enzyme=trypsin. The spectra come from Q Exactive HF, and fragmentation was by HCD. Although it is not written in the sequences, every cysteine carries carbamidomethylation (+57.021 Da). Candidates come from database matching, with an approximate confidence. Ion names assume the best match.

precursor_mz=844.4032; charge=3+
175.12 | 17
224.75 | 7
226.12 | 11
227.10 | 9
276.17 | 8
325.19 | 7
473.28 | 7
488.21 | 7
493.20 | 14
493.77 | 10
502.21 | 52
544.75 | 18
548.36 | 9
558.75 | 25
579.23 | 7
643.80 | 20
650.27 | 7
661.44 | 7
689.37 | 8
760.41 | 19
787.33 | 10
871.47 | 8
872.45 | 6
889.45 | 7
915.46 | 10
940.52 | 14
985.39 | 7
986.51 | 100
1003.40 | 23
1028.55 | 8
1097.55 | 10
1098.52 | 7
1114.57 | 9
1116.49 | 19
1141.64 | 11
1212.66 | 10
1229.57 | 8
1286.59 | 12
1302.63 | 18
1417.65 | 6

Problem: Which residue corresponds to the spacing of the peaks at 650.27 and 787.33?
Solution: A residue mass of 137.06, that of histidine (H), matches the observed gap of 137.06.

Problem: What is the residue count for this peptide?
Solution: The peptide has 22 residues.

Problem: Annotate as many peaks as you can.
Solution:
175.12 y(1)+
226.12 internal QP
227.10 internal PE
276.17 y(2)+
493.20 b(9)-H2O++
502.21 b(9)++
558.75 b(10)++
579.23 b(5)+
643.80 b(12)++
650.27 b(6)+
689.37 y(5)+
760.41 y(6)+
787.33 b(7)+
889.45 y(7)+
985.39 b(9)-H2O+
986.51 y(8)+
1003.40 b(9)+
1097.55 y(9)-NH3+
1114.57 y(9)+
1116.49 b(10)+
1229.57 b(11)+
1286.59 b(12)+
1302.63 y(11)+
1417.65 b(13)+

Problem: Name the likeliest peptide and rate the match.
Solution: [Gln->pyro-Glu]-QMAQHAHSEIIGMQPEANWITR
Match probability: 99%

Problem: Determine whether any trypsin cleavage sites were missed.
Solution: No missed cleavages.